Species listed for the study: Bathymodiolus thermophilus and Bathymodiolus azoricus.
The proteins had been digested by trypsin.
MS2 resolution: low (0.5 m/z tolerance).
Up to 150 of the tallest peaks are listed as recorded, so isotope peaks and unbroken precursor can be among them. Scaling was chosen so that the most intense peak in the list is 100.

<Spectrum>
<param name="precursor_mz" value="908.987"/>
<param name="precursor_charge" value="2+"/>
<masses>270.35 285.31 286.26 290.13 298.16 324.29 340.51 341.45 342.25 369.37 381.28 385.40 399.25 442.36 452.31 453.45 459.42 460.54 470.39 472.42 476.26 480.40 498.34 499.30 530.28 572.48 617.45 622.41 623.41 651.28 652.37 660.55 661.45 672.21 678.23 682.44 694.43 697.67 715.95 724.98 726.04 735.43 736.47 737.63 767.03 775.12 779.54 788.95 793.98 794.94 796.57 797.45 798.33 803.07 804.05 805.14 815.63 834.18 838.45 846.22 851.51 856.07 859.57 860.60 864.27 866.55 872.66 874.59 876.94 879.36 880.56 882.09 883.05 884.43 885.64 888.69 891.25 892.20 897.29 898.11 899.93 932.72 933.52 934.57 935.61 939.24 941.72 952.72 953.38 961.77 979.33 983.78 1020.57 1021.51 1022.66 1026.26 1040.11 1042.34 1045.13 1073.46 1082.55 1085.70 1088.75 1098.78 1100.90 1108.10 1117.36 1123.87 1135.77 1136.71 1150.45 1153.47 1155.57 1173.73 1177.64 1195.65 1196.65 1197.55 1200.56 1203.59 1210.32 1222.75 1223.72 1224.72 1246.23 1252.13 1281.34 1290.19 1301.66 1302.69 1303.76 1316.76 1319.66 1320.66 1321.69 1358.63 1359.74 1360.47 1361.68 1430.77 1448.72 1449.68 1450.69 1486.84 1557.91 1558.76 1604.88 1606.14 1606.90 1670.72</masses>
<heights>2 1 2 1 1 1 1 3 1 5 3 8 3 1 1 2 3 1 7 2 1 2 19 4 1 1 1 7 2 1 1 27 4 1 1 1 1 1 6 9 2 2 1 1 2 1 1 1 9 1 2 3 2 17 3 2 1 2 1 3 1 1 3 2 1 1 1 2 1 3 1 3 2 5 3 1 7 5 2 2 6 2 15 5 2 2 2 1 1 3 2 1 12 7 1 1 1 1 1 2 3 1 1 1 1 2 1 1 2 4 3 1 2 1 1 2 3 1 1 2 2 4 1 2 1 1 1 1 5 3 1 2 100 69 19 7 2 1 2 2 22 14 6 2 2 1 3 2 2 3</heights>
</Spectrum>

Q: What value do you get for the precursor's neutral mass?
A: With 1.00728 as the proton mass, (m/z − 1.00728) × 2 = 1815.959 Da.

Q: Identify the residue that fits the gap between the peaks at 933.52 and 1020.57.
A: The observed gap, 87.05, agrees with the residue mass of serine (S), 87.03.

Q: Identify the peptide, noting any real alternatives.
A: VIGVEPSDSPTLYQALK
Reliability: secure, 99%

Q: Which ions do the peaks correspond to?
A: b4 = 369.37, y4 = 459.42, a5 = 470.39, b5-18 = 480.40, b5 = 498.34, b5 M+1 = 499.30, y5 = 622.41, y5 M+1 = 623.41, y12^2+ = 660.55, y13^2+ = 724.98, y15-18^2+ = 793.98, b8 = 797.45, y15^2+ = 803.07, y16^2+ = 859.57, b9 = 884.43, prec-18^2+ = 899.93, y8 = 933.52, y8 M+1 = 934.57, y9 = 1020.57, y9 M+1 = 1021.51, b11 = 1082.55, y11 = 1222.75, y11 M+1 = 1223.72, y12-18 = 1301.66, y12 = 1319.66, y12 M+1 = 1320.66, b13 = 1358.63, b13 M+1 = 1359.74, y13-18 = 1430.77, y13 = 1448.72, y13 M+1 = 1449.68, b14 = 1486.84, y15 = 1604.88, b16 = 1670.72

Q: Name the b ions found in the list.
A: b4, b5, b8, b9, b11, b13, b14 and b16.

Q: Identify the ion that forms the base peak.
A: It is y12 at m/z 1319.66: the last 12 residues (PSDSPTLYQALK), charge 1+.

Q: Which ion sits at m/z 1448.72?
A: The peak at m/z 1448.72 belongs to y13, i.e. the last 13 residues (EPSDSPTLYQALK), charge 1+.

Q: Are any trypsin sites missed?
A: No missed cleavages.